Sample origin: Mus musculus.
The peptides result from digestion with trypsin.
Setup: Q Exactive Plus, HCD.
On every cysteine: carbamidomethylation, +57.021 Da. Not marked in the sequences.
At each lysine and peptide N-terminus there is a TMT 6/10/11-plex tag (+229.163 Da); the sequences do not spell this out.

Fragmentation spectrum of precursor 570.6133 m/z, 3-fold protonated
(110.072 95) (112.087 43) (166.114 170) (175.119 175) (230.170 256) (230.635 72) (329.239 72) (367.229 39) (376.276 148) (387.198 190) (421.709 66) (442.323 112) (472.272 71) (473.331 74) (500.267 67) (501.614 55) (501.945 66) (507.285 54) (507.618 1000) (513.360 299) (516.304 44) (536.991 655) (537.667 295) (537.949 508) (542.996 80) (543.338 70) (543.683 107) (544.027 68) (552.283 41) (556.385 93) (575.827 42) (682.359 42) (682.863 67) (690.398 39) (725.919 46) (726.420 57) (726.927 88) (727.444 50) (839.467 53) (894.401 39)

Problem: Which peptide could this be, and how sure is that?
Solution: {"VLAPCS(ph)PSEERR": "high, 98%"}

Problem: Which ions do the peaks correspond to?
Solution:
immonium R-NH3: 112.087
y2²⁺: 166.114
y1: 175.119
tag ion: 230.170
y3²⁺: 230.635
b1: 329.239
y6²⁺: 387.198
y7-H3PO4²⁺: 421.709
b2: 442.323
b3: 513.360
prec-H3PO4³⁺: 537.949
b6-H3PO4: 839.467